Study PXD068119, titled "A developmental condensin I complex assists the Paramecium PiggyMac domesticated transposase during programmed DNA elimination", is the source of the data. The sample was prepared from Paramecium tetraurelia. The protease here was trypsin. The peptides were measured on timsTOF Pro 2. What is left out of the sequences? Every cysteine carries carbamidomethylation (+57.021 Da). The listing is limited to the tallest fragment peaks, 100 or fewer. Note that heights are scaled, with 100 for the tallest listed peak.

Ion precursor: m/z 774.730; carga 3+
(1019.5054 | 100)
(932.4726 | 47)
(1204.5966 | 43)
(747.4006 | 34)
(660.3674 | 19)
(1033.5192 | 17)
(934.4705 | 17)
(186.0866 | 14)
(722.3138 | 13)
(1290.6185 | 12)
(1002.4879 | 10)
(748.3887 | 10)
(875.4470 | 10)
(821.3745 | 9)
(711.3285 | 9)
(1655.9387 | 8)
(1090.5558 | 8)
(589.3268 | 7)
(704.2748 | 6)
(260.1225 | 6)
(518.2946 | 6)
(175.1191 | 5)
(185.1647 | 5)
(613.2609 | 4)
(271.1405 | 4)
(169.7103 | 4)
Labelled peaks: y1 175.1191; int GQ 186.0866; int VGGG 271.1405; y4 518.2946; y5 589.3268; y6 660.3674; b7 722.3138; y7 747.4006; b8 821.3745; y8 875.4470; y9 932.4726; b9 934.4705; y10-NH3 1002.4879; y10 1019.5054; b10 1033.5192; b11 1090.5558; b13 1204.5966
Suggested sequence: GDDPTHVVIVGGGVSGQSAAETLR
Match confidence: secure, 99%
Calculated mass: 2321.1612 Da; Backbone bonds with an ion: 14 of 23; Observed mass: 2321.168 Da; Residues the ladder does not order: G1-V7, E21-L23